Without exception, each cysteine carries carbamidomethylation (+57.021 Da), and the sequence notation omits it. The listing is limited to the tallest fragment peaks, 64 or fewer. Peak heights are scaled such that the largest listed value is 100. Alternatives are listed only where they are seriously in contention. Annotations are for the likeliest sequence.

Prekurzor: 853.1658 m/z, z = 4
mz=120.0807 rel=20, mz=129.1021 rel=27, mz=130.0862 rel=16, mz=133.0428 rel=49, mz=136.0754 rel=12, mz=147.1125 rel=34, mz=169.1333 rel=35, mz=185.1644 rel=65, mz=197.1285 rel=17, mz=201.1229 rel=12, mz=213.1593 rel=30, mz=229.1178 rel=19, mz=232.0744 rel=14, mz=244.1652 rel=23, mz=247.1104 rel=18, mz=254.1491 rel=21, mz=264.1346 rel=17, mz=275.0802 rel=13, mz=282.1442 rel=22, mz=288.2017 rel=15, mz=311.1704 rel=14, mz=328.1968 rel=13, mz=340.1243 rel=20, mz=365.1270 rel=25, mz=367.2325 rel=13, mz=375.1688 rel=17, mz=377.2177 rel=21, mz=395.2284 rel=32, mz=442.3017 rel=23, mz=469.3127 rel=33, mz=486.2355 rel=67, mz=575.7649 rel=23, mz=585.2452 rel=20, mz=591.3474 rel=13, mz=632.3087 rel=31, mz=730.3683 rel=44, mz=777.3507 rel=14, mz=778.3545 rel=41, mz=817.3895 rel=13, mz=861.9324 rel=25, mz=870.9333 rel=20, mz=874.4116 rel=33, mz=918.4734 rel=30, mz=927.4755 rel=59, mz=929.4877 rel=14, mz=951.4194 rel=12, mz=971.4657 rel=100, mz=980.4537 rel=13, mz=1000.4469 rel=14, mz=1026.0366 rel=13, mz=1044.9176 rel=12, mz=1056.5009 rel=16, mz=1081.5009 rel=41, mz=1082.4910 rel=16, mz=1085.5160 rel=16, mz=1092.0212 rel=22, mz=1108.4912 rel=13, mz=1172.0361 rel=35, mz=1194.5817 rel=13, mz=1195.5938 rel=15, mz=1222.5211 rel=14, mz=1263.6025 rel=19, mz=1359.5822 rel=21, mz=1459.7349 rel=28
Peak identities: 129.1021 is y1-H2O, 130.0862 is y1-NH3, 133.0428 is imm C(cam), 147.1125 is y1, 169.1333 is PV-CO internal, 197.1285 is PV internal, 201.1229 is SI internal, 229.1178 is y4-NH3²⁺, 244.1652 is y2, 254.1491 is PVG internal, 264.1346 is PPS-H2O internal, 275.0802 is CN internal, 282.1442 is PPS internal, 311.1704 is PVGG internal, 340.1243 is b3, 367.2325 is IPVG internal, 395.2284 is PPSI internal, 486.2355 is y9²⁺, 575.7649 is b11²⁺, 585.2452 is PVGGCN internal, 591.3474 is PVPPSI internal, 632.3087 is b12²⁺, 730.3683 is b14²⁺, 778.3545 is y15²⁺, 861.9324 is b17-H2O²⁺, 870.9333 is b17²⁺, 874.4116 is y8, 918.4734 is b18-H2O²⁺, 927.4755 is b18²⁺, 971.4657 is y9, 1085.5160 is y10, 1263.6025 is b12, 1359.5822 is y13, 1459.7349 is b14
Proposed peptides:
  DSHPPDLGPPHIPVPPSIPVGGCNPPSSEETPK isolated at M+1 (0.90)
Matched intensity: 62%
Cleavages seen: 12 of 32
Protein match: Histone-lysine N-methyltransferase SETDB1 (SETDB1, Q15047)
Protein's organism: Homo sapiens
Observed mass: 3408.634 Da (M+1 peak)
Order not fixed by the main ion series: D1-H3, P4-H11, P13-V14, P15-S17, P19-V20, G21-C23, P26-T31

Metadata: Sample source (organism): Homo sapiens. Recorded for this sample: method: strong cation exchange fractionation; extract: strong cation exchange peptide fraction; fraction: SCX fraction 4. Proteins were cut into peptides with trypsin. Fragmentation used: HCD.